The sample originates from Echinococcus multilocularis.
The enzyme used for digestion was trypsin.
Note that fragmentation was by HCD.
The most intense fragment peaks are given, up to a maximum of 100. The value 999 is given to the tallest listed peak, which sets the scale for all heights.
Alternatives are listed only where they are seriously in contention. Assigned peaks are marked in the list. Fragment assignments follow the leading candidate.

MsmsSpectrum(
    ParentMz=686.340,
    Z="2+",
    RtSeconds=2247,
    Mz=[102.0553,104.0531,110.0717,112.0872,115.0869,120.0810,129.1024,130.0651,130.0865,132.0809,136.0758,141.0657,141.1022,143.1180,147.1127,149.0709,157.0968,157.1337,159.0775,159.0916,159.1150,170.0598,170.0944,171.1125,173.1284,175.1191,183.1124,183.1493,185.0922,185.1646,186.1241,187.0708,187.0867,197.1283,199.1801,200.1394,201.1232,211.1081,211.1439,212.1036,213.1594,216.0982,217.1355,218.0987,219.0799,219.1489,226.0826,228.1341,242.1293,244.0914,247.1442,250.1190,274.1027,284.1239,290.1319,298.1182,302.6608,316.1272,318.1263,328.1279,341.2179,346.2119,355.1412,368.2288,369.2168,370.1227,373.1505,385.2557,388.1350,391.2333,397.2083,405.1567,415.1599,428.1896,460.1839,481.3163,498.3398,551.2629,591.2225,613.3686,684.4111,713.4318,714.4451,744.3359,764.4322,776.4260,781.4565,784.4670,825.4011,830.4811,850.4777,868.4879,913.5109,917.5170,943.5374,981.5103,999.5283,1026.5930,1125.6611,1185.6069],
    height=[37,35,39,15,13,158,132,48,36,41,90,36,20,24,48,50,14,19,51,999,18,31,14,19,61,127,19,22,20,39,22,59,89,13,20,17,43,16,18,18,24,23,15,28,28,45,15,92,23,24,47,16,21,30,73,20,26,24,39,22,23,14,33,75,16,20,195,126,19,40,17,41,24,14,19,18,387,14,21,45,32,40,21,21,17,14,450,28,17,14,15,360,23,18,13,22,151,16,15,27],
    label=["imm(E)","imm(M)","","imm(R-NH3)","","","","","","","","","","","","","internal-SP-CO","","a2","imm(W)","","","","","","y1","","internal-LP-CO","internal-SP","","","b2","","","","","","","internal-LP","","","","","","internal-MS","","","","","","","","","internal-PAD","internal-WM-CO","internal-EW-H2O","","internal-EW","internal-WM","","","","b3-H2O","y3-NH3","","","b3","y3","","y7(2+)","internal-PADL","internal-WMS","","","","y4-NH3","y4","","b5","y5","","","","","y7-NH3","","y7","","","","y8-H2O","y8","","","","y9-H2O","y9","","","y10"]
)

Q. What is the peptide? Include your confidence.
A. GEWMSPADLPLR, probability 99%
Probable second peptide in the scan: FVVLEAPGTLAVR (2+, m/z 686.40): b2 247.1442; b3 346.2119; y7 713.4318; y8 784.4670; y9 913.5109; y10 1026.5930; y11 1125.6611